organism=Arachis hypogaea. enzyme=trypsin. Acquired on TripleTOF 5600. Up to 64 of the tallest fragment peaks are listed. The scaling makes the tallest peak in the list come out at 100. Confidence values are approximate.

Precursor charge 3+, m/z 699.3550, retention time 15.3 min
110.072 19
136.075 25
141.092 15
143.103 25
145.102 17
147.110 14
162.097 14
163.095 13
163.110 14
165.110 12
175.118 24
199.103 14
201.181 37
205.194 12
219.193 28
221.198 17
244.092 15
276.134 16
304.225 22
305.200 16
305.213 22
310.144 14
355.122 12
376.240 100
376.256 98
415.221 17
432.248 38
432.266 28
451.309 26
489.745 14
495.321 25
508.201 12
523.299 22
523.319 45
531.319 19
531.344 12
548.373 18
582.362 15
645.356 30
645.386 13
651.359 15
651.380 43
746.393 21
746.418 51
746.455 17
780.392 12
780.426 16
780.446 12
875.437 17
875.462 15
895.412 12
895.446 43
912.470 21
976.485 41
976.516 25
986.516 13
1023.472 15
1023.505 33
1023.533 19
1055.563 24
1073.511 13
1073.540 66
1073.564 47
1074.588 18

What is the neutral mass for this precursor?
2095.043 Da, obtained as 3 × (m/z − 1.00728).

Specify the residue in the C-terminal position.
Arginine (R).

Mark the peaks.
{"175.118": "y1", "432.248": "y4", "531.319": "y5", "645.356": "y6", "746.418": "y7", "875.462": "y8", "976.516": "y9", "1073.564": "y10", "376.256": "b1", "523.319": "b2", "651.380": "b3", "780.426": "b4", "895.446": "b5", "1023.505": "b6", "1055.563": "y10-H2O", "495.321": "a2", "305.213": "tag ion"}

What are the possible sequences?
[iTRAQ8plex]-AFQEDQPTETNVGSIR
ID confidence: 99%
Other contenders: none

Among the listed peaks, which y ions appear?
y1, y4, y5, y6, y7, y8, y9 and y10.